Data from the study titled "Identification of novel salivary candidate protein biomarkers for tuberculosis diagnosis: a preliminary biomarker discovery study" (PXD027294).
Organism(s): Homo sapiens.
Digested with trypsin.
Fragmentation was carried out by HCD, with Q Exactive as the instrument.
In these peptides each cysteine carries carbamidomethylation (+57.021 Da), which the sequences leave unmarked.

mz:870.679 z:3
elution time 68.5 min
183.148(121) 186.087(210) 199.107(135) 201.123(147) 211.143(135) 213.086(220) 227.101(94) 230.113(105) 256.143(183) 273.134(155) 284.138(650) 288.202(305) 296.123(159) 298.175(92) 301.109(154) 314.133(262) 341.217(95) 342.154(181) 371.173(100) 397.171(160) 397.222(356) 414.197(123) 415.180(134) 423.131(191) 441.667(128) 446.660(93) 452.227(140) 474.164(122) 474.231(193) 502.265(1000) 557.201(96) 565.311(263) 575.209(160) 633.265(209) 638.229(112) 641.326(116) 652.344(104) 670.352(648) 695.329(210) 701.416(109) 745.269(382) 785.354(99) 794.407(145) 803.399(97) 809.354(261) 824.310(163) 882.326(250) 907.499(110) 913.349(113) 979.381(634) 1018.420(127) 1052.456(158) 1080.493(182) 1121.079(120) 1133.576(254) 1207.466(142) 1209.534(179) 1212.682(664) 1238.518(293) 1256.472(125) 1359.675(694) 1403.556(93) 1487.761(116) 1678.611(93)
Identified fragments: {"y8": 979.381, "y6": 745.269, "b3": 314.133, "y7": 882.326, "internal PLFCD": 633.265, "internal FCD": 423.131, "y2": 342.154, "b5": 575.209, "b4-H2O": 397.171, "b3-H2O": 296.123, "b10": 1207.466, "b2": 199.107, "b4": 415.180, "y7^2": 441.667, "y16^2": 1018.420, "y10": 1256.472, "internal PDTC": 474.164, "y14^2": 913.349, "internal PHGGCE": 638.229, "internal CPL": 371.173, "b7": 785.354, "b5-H2O": 557.201, "y13": 1678.611, "y11": 1403.556}
Possible identities:
1. TPDTCPLFCDFYNPHGGCEWH 0.99
Mods: only the fixed ones | Source protein: Mucin-5B (MUC5B, Q9HC84) | Protein positions: 1147-1167 | Species: Homo sapiens | Specificity: one end was not made by the enzyme | Order not fixed by the main ion series: T1-P2, P6-L7, C9-D10, Y12-N13, G16-E19, W20-H21